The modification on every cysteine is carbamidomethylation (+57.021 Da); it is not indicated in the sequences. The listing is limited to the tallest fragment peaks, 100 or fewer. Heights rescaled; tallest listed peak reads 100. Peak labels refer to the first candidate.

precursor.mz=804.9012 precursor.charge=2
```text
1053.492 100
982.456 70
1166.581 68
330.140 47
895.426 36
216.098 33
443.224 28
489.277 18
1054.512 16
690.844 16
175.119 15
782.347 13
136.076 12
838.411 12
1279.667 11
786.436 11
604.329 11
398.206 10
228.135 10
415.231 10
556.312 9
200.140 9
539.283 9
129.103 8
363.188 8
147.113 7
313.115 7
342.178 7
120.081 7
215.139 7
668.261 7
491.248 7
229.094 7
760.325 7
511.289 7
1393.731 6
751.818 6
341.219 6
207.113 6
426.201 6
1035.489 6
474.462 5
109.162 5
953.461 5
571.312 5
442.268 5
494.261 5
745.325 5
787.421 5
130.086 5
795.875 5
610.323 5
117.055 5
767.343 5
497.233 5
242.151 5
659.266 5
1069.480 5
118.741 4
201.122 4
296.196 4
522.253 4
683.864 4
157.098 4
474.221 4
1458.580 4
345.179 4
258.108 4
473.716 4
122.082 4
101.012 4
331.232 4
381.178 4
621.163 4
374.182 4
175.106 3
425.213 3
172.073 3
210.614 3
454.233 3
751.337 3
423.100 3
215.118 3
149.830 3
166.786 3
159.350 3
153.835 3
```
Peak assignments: 175.119: y1 +R | 489.277: y4 +QSV | 838.411: y7 +SFD | 895.426: y8 +G | 982.456: y9 +S | 1053.492: y10 +A | 1166.581: y11 +L | 1279.667: y12 +L | 216.098: b2 +TN | 330.140: b3 +N | 443.224: b4 +L | 556.312: b5 +L | 1035.489: y10-H2O | 313.115: b3-NH3 | 425.213: b4-H2O | 426.201: b4-NH3 | 539.283: b5-NH3 | 610.323: b6-NH3 | 415.231: a4 | 200.140: NL-CO internal | 228.135: NL internal | 229.094: NN internal | 341.219: NLL internal | 342.178: NNL internal | 120.081: immonium F
Potential peptides:
#1 TNNLLASGSFDQSVR | confident, 99%
Chemical formula: C67H109N21O25
Theoretical neutral mass: 1607.7903 Da
Mass error: -1.6 ppm
Share of listed intensity explained: 61%
Bonds covered: 9 of 14
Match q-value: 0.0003
Source protein: Anaphase-promoting complex subunit 4 WD40 domain-containing protein (AXG93_2884s1220, A0A176WL34)
Protein positions: 147-161
Neutral mass: 1607.788 Da

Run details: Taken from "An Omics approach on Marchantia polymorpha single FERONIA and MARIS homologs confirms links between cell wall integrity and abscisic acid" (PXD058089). Organism of origin: Marchantia polymorpha. Sample details: run type: fraction series; material: thallus with rhizoids; pooled conditions: Tak-1, Tak-2, Mpfer-1, Mpmri-1; extract: strong cation exchange fractionation; fraction: SCX fraction 5. The proteins had been digested by trypsin. Recorded with HCD fragmentation (instrument: Q Exactive Plus).